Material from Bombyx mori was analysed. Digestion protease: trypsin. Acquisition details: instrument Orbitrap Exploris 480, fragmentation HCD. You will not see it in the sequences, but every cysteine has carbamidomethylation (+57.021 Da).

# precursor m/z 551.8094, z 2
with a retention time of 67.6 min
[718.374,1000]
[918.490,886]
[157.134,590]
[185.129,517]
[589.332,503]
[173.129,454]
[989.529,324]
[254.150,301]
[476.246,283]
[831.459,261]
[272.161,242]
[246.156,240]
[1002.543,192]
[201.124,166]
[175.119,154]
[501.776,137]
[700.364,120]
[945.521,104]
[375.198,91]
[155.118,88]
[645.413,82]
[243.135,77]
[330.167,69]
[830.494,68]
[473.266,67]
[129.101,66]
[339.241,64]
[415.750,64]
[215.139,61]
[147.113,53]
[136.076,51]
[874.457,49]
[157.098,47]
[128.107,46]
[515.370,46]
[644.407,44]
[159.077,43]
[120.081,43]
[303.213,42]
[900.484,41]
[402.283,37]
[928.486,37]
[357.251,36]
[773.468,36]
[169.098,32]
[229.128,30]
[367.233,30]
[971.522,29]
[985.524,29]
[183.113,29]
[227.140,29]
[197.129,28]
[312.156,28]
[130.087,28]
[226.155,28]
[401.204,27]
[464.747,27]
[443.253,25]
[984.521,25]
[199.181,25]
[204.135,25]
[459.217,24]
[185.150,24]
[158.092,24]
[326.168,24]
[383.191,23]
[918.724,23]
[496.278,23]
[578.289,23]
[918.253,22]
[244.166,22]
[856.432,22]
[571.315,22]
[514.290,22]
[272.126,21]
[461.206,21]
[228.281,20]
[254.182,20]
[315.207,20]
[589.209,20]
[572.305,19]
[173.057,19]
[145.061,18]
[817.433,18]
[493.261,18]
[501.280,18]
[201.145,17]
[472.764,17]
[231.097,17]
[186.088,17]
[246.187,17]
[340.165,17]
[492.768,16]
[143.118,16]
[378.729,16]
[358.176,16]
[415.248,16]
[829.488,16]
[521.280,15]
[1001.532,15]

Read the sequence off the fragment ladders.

The precursor ion at m/z 551.8094 carries charge 2+, so its neutral mass is 1101.604 Da.

y ladder (C-terminus first), start = water + proton (19.018):
y1 175.119: +156.101 = R
y2 246.156: +71.037 = A
y3 375.198: +129.042 = E
y4 476.246: +101.048 = T
y5 589.332: +113.086 = L/I
y6 718.374: +129.042 = E
y7 831.459: +113.085 = L/I
y8 918.490: +87.031 = S
y9 989.529: +71.039 = A
MH+ minus the last y ion: 113.08 = L/I

b ladder, starting at 1.007 for a proton, read from the N-terminus:
b2 185.129: +184.122 = possibly A + L/I (order not shown)
b3 272.161: +87.032 = S
b5 514.290: +242.129 = possibly E + L/I, or K + N (order not shown)

LASIELTEAR is the matched peptide, and its calculated mass is 1101.603 Da. The ladders do not distinguish L from I.

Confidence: very high
Fragment matches:
175.119: y1 +R
246.156: y2 +A
375.198: y3 +E
476.246: y4 +T
589.332: y5 +L
718.374: y6 +E
831.459: y7 +I
918.490: y8 +S
989.529: y9 +A
185.129: b2 +LA
272.161: b3 +S
514.290: b5 +IE
158.092: y1-NH3
229.128: y2-NH3
358.176: y3-NH3
459.217: y4-NH3
571.315: y5-H2O
572.305: y5-NH3
700.364: y6-H2O
900.484: y8-H2O
971.522: y9-H2O
254.150: b3-H2O
367.233: b4-H2O
496.278: b5-H2O
157.134: a2
244.166: a3
159.077: internal AS
173.129: internal SI-CO
183.113: internal SI-H2O
197.129: internal LT-H2O
201.124: internal SI
215.139: internal LT
231.097: internal TE
243.135: internal IE
312.156: internal SIE-H2O
330.167: internal SIE
401.204: internal ASIE
443.253: internal SIEL